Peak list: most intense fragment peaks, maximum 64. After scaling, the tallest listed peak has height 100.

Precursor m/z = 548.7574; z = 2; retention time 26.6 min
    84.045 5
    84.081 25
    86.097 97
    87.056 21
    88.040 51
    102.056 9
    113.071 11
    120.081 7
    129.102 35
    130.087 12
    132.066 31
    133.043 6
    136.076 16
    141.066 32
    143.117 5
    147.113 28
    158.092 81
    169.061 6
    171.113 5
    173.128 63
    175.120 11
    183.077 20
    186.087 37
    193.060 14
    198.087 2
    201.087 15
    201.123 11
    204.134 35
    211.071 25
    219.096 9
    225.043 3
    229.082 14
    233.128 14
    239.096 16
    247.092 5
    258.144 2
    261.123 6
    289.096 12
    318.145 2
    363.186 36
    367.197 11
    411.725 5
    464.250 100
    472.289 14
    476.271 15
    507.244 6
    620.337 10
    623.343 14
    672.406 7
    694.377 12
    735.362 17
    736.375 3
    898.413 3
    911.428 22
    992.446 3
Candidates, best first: {"NAGC[+57.0215]AFLSEK": "very high"}
PTMs: carbamidomethylation on C4 | Molecular formula: C46H73N13O16S | Error: -1.5 ppm | Explained intensity: 45% | Cleavages seen: 6 of 9 | Neutral mass: 1095.500 Da | Residues the ladder does not order: N1-A2, G3-C4, S8-E9
Peaks accounted for:
147.113	y1 +K
363.186	y3 +SE
476.271	y4 +L
623.343	y5 +F
694.377	y6 +A
911.428	y8 +GC[+57.0215]
186.087	b2 +NA
129.102	y1-H2O
130.087	y1-NH3
258.144	y2-H2O
169.061	b2-NH3
87.056	a1
158.092	a2
289.096	internal-AGC[+57.0215]
84.045	E-H2O immonium
84.081	K-NH3 immonium
86.097	L/I immonium
102.056	E immonium
120.081	F immonium
133.043	C(cam) immonium

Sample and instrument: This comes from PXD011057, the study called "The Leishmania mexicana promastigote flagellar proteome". The sample was taken from Leishmania mexicana MHOM/GT/2001/U1103. Calcium shock and shearing, sucrose gradient centrifugation, 1% octylglucoside soluble/insoluble split; SDS-PAGE lanes cut into eight gel slices, TCEP/iodoacetamide, PNGase F deglycosylation, trypsin digestion, C18 desalting; Ultimate 3000 RSLCnano coupled to Q Exactive Orbitrap. The digestion used trypsin. The mass spectrometer used for acquisition was Q Exactive.